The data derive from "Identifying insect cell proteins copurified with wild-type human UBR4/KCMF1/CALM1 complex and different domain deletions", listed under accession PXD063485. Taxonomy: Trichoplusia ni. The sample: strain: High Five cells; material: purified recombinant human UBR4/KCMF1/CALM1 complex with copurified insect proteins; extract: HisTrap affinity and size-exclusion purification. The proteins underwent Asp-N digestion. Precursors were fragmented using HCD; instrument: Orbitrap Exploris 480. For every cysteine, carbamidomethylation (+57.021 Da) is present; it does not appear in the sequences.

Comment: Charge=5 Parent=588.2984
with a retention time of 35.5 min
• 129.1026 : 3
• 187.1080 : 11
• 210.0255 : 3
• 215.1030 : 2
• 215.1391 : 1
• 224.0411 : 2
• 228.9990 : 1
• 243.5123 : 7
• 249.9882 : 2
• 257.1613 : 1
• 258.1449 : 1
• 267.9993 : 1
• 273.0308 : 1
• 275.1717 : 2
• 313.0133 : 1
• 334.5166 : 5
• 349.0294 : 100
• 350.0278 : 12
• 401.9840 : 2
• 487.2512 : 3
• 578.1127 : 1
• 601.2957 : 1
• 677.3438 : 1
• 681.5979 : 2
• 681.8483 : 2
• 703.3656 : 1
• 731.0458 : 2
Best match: DVIEKNAESLHTEKKNAQATENPDQK (0.60)
Neutral mass: 2936.456 Da
Matched peaks: 275.1717: y2, 487.2512: y4, 601.2957: y5, 215.1030: b2, 129.1026: y1-H2O, 257.1613: y2-H2O, 258.1449: y2-NH3, 187.1080: a2